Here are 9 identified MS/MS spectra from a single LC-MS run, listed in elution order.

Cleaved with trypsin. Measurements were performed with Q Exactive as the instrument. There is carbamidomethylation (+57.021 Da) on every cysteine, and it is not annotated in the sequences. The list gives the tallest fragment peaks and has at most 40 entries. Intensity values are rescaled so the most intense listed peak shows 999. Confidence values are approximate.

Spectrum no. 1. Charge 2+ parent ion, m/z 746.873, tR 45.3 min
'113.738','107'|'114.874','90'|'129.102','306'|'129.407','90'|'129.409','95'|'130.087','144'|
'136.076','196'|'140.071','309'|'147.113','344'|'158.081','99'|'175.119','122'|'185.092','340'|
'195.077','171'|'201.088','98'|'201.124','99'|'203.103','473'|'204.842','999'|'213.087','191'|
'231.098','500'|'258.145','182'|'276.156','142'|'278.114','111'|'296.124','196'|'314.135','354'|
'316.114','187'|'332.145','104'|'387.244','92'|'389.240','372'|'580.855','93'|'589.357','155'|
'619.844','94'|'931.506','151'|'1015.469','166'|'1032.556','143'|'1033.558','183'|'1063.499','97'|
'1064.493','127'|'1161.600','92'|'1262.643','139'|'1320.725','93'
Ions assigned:
231.098,b2
203.103,a2
389.240,y3
314.135,b3-H2O
147.113,y1
129.102,y1-H2O
213.087,b2-H2O
1033.558,y9 iso1
258.145,y2-H2O
589.357,y5
931.506,y8
130.087,y1-NH3
1032.556,y9
276.156,y2
1262.643,y11
332.145,b3
201.124,int(VT)
1161.600,y10
Peptide candidates:
1. ETTETNEVTVIEK (very high)
Monoisotopic mass: 1491.7304 Da | Bond coverage: 8 of 12 | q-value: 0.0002 | Observed mass: 1491.731 Da

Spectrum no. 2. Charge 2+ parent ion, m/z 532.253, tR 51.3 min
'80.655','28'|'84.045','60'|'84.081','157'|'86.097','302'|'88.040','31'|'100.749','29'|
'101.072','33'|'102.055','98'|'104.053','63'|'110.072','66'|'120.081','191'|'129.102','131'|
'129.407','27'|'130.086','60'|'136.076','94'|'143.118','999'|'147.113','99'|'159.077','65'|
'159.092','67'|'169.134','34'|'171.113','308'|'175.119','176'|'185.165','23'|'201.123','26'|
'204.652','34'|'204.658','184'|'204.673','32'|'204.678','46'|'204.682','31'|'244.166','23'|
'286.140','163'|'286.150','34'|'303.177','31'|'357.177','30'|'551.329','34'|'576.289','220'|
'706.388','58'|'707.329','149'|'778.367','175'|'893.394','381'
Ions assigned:
143.118,a2
893.394,y7
171.113,b2
576.289,y4
175.119,y1
778.367,y6
286.140,b3
707.329,y5
159.092,immonium W
104.053,immonium M
84.045,immonium Q-NH3
286.150,y2-NH3
101.072,immonium Q
303.177,y2
88.040,immonium D
357.177,b4
Peptide candidates:
1. AVDAMSWQR (very high)
Monoisotopic mass: 1062.4917 Da | Bond coverage: 6 of 8 | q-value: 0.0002 | Observed mass: 1062.491 Da

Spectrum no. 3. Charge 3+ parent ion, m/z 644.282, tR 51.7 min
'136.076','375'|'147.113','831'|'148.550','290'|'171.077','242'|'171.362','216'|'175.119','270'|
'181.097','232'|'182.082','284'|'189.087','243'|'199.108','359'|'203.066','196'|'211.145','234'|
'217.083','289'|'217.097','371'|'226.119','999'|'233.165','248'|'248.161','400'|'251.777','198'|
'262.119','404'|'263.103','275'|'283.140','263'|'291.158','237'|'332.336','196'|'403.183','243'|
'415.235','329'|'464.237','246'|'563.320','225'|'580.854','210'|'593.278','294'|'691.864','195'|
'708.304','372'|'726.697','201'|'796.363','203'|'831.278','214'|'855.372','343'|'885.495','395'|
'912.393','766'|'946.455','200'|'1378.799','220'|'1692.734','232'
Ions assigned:
147.113,y1
912.393,y8
248.161,y2
708.304,y6
855.372,y7
593.278,y5
217.083,b2
283.140,int(PQG)
464.237,y4
189.087,a2
Peptide candidates:
1. ESFNPQGGTTGFDESETK (high)
Monoisotopic mass: 1929.8228 Da | Bond coverage: 8 of 17 | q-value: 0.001 | Observed mass: 1929.824 Da

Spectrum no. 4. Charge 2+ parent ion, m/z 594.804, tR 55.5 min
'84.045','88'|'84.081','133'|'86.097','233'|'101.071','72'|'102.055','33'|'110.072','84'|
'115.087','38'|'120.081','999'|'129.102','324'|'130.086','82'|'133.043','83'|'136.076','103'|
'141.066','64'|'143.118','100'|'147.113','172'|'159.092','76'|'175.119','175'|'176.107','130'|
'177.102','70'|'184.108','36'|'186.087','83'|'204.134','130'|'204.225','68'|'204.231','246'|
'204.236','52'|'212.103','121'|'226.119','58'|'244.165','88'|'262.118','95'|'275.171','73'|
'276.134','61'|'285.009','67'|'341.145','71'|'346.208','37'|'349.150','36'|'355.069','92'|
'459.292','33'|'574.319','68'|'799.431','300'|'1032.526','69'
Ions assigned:
120.081,immonium F
129.102,y1-H2O
799.431,y8
86.097,immonium L/I
147.113,y1
84.081,immonium K-NH3
204.134,y2
212.103,int(NP)
262.118,int(FN)
84.045,immonium Q-NH3
130.086,y1-NH3
275.171,y3
101.071,a2
341.145,int(PQD)
574.319,y6
276.134,b3
226.119,int(PQ)
346.208,y4
184.108,int(NP-CO)
459.292,y5
Peptide candidates:
1. AGFNPQDIAAGK (very high)
Monoisotopic mass: 1187.5935 Da | Bond coverage: 8 of 11 | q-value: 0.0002 | Observed mass: 1187.593 Da

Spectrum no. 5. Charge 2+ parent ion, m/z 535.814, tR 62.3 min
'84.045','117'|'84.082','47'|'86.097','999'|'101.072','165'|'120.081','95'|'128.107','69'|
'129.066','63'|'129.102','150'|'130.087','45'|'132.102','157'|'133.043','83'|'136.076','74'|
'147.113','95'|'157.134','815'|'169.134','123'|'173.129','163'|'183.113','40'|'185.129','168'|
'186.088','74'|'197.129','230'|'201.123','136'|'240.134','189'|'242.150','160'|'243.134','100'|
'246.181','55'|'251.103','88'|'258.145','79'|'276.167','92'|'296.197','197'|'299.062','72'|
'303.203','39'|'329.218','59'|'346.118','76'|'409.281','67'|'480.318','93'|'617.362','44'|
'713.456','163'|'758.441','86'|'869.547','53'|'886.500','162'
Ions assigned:
86.097,immonium L/I
157.134,a2
185.129,b2
101.072,int(GA-CO)
886.500,y9
242.150,b3
129.102,y1-H2O
147.113,y1
758.441,y7
186.088,int(GAG)
129.066,int(GA)
246.181,y2
84.082,immonium K-NH3
130.087,y1-NH3
Peptide candidates:
1. AIGAGIDNLVK (very high)
Monoisotopic mass: 1069.6132 Da | Bond coverage: 5 of 10 | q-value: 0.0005 | Observed mass: 1069.613 Da

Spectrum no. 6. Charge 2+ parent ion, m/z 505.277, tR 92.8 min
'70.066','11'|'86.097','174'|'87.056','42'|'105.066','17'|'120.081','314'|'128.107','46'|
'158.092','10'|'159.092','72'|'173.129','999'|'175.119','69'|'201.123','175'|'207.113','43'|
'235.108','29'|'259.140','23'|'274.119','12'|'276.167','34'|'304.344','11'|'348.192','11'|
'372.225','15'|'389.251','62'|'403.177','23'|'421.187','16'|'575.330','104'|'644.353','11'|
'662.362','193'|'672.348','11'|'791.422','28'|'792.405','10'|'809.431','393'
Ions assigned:
173.129,a2
809.431,y6
120.081,immonium F
662.362,y5
201.123,b2
86.097,immonium L/I
575.330,y4
159.092,immonium W
175.119,y1
389.251,y3
207.113,int(FS-CO)
276.167,y2
235.108,int(FS)
791.422,y6-H2O
259.140,y2-NH3
403.177,int(FSW-H2O)
421.187,int(FSW)
372.225,y3-NH3
274.119,int(SW)
644.353,y5-H2O
348.192,b3
792.405,y6-NH3
158.092,y1-NH3
Peptide candidates:
1. SIFSWLTR (very high)
Monoisotopic mass: 1008.5393 Da | Bond coverage: 6 of 7 | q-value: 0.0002 | Observed mass: 1008.539 Da

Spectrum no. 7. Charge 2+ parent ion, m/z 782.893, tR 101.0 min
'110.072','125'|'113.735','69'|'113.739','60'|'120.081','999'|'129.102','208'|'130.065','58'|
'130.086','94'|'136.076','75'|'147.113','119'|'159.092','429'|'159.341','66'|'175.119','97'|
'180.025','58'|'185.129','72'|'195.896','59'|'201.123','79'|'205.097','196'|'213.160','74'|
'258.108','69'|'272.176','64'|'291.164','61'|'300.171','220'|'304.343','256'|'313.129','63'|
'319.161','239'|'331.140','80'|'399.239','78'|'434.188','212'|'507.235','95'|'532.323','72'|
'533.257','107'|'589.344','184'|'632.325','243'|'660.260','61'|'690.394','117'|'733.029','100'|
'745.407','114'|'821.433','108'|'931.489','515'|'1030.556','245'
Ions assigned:
120.081,immonium F
931.489,y8
159.092,immonium W
1030.556,y9
632.325,y6
319.161,y3
300.171,int(WL)
434.188,y4
129.102,y1-H2O
205.097,b2
147.113,y1
745.407,y7
533.257,y5
130.086,y1-NH3
331.140,b4-H2O
399.239,int(VWL)
213.160,int(LV)
272.176,int(WL-CO)
Peptide candidates:
1. FGSGWVWLVVDGDK (very high)
Monoisotopic mass: 1563.7722 Da | Bond coverage: 9 of 13 | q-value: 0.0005 | Observed mass: 1563.771 Da

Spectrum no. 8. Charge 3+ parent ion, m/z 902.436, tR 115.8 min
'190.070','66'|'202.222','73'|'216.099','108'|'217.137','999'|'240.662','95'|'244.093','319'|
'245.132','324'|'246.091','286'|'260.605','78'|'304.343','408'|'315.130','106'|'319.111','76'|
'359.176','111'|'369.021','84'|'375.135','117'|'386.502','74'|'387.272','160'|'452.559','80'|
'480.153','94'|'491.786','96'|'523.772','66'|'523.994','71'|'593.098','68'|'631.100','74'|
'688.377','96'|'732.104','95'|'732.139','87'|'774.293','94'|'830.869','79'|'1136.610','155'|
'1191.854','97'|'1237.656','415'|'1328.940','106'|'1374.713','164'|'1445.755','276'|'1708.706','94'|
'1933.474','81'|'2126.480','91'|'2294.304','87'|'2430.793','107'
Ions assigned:
217.137,a2
1237.656,y10
245.132,b2
244.093,int(NE)
246.091,int(MN)
1445.755,y12
1374.713,y11
387.272,y3
1136.610,y9
375.135,int(MNE)
359.176,b3
216.099,int(NE-CO)
315.130,int(NEA)
688.377,y5
Peptide candidates:
1. LMNEADETDAAVAHTFTSIWDVLR (high)
Monoisotopic mass: 2704.2803 Da | Bond coverage: 8 of 23 | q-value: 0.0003 | Observed mass: 2704.286 Da

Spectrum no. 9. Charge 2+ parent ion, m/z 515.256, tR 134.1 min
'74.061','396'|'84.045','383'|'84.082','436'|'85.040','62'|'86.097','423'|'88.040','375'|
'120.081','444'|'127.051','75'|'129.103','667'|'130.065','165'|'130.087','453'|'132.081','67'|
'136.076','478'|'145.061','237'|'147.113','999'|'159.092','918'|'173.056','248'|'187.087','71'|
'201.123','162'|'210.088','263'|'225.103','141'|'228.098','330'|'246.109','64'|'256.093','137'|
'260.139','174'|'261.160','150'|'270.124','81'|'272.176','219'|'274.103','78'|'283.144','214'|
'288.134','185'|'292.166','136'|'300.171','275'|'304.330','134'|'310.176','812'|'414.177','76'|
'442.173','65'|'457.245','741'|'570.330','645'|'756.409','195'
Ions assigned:
147.113,y1
159.092,immonium W
310.176,y2
457.245,y3
129.103,y1-H2O
570.330,y4
136.076,immonium Y
130.087,y1-NH3
120.081,immonium F
84.082,immonium K-NH3
86.097,immonium L/I
74.061,immonium T
88.040,a1
300.171,int(WI)
173.056,b2
145.061,a2
272.176,int(WI-CO)
756.409,y5
288.134,int(TW)
260.139,int(TW-CO)
261.160,int(IF)
256.093,b3-H2O
292.166,y2-H2O
270.124,int(TW-H2O)
274.103,b3
442.173,b4-H2O
246.109,a3
Peptide candidates:
1. DGTWIFYK (very high)
Monoisotopic mass: 1028.4967 Da | Bond coverage: 6 of 7 | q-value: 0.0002 | Observed mass: 1028.497 Da